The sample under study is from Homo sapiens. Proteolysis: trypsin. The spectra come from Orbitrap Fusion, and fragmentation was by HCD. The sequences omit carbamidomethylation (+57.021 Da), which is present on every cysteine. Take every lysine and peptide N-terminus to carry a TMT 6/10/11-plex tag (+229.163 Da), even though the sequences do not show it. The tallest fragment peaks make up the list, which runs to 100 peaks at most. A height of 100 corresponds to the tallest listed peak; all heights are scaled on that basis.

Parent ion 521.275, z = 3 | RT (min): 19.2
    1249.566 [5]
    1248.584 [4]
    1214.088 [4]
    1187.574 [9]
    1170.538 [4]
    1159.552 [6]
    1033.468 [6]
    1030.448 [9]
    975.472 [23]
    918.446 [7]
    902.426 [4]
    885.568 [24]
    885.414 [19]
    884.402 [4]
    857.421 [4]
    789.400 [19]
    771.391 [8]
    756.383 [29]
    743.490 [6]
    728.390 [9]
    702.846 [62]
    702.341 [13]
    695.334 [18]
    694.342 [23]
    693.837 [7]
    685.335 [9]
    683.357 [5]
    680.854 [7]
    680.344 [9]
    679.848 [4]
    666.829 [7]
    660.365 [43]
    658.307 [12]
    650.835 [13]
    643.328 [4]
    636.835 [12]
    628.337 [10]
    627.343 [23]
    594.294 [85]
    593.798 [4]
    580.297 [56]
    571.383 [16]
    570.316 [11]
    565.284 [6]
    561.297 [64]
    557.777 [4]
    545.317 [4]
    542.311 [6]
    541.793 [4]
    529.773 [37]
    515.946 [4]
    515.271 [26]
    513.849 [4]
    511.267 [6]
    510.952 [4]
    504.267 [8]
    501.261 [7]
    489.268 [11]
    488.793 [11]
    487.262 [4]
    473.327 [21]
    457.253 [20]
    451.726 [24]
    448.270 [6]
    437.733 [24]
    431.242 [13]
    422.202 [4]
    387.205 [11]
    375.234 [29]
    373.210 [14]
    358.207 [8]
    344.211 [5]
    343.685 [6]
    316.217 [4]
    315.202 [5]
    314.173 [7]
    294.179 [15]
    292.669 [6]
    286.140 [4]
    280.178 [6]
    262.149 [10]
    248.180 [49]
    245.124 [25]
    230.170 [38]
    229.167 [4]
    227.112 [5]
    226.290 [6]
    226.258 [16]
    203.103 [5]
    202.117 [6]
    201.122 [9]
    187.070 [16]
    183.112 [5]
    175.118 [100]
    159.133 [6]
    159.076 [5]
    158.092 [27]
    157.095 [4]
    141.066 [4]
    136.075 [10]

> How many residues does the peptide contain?
It has 13 residues.

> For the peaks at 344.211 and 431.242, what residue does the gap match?
The gap amounts to 87.031; the matching residue is serine (S) at residue mass 87.032.

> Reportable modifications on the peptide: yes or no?
No modification to report.

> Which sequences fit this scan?
GGSRGEEVGELSR
Confidence: 99%

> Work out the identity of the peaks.
157.095 → int. VG
158.092 → y1-NH3
159.076 → int. GE-CO
175.118 → y1
183.112 → int. LS-H2O
187.070 → int. GE
201.122 → int. LS
230.170 → intact tag
245.124 → y2-NH3
262.149 → y2
286.140 → int. EVG
294.179 → b4(2+)
314.173 → b5-NH3(2+)
316.217 → a2
344.211 → b2
358.207 → y3-NH3
375.234 → y3
387.205 → b6(2+)
431.242 → b3
451.726 → b7(2+)
501.261 → b8(2+)
515.271 → precursor-H2O(3+)
529.773 → b9(2+)
557.777 → y10-NH3(2+)
561.297 → y5
570.316 → b4-NH3
594.294 → b10(2+)
627.343 → b5-NH3
643.328 → y6-NH3
650.835 → b11(2+)
660.365 → y6
685.335 → b12-H2O(2+)
694.342 → b12(2+)
756.383 → b6-NH3
771.391 → y7-H2O
789.400 → y7
885.414 → b7-NH3
918.446 → y8
975.472 → y9
1170.538 → b10-NH3
1187.574 → b10

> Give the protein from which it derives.
2',3'-cyclic-nucleotide 3'-phosphodiesterase (CNP, P09543), residues 357 to 369.

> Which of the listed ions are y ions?
y1, y2, y3, y5, y6, y7, y8 and y9.